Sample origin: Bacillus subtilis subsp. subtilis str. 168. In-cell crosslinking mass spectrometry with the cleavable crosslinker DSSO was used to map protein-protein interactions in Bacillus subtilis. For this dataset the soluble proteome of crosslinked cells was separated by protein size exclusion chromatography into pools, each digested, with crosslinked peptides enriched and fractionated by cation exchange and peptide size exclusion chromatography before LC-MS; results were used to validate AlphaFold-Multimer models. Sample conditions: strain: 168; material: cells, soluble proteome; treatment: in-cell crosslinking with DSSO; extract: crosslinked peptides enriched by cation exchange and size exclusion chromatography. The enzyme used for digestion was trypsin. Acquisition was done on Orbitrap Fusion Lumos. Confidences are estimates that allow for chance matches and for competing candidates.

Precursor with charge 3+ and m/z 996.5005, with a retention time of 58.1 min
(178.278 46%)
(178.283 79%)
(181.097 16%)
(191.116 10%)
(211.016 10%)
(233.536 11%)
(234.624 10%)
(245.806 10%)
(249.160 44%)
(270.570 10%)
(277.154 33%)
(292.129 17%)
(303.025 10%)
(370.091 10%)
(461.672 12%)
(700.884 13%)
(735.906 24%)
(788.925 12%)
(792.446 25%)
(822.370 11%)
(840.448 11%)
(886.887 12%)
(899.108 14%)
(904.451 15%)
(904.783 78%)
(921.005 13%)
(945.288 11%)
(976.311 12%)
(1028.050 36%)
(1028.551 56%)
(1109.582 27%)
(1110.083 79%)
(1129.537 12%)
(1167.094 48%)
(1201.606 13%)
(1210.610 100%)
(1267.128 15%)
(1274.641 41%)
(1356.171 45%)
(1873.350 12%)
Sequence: LYYQSDYSQQQIAEQLNISRPTVSR
Probability correct: 0.90
Molecular formula: C130H203N37O44
Mass error: +0.4 ppm
Matched intensity: 49%
Bonds covered: 8 of 24
Species: Bacillus subtilis
Stretches of unproven order: L1-Y2, S8-Q11, A13-R25
Assignments:
ion	m/z
y13²⁺	735.906
y14²⁺	792.446
y18²⁺	1028.050
y19²⁺	1109.582
y20²⁺	1167.094
y21²⁺	1210.610
y22²⁺	1274.641
y23²⁺	1356.171
y23³⁺	904.451
b2	277.154
y21-H2O²⁺	1201.606
a2	249.160
int(YQ)	292.129
y18²⁺ 13C	1028.551